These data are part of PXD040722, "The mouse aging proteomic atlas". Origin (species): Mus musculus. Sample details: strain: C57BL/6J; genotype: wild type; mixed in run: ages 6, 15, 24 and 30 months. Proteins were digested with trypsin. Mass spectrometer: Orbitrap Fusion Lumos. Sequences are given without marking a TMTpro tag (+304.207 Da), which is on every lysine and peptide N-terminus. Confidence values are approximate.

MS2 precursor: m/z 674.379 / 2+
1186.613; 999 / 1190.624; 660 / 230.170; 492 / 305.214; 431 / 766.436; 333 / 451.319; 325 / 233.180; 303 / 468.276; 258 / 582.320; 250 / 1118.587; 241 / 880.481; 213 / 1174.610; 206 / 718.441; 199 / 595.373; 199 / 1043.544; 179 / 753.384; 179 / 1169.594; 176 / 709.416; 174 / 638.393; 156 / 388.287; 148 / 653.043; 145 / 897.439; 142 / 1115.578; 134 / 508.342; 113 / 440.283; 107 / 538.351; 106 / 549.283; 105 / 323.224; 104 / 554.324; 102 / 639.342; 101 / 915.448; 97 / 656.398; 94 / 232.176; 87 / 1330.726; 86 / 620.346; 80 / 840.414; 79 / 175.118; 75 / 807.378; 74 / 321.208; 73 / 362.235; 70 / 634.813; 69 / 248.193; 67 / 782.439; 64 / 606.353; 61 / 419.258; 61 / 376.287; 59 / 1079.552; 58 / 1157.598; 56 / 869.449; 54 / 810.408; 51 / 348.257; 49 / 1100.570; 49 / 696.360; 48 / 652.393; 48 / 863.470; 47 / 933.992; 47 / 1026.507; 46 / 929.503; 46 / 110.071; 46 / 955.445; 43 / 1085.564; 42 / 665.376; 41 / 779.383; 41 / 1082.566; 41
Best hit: YNGNGSK - very strong
Modifications: only the fixed ones
Calculated mass: 1346.7440 Da
Matched intensity: 33%
Order not shown by the fragments: none
Peak identities: whole tag (305.21), y5 (766.44), y1 (451.32), b1 (468.28), b2 (582.32), y6 (880.48), y3 (595.37), b4 (753.38), y4 (709.42), b6 (897.44), a1 (440.28), y2 (538.35), a2 (554.32), b3 (639.34), a6 (869.45), b5 (810.41), parent-18^2 (665.38)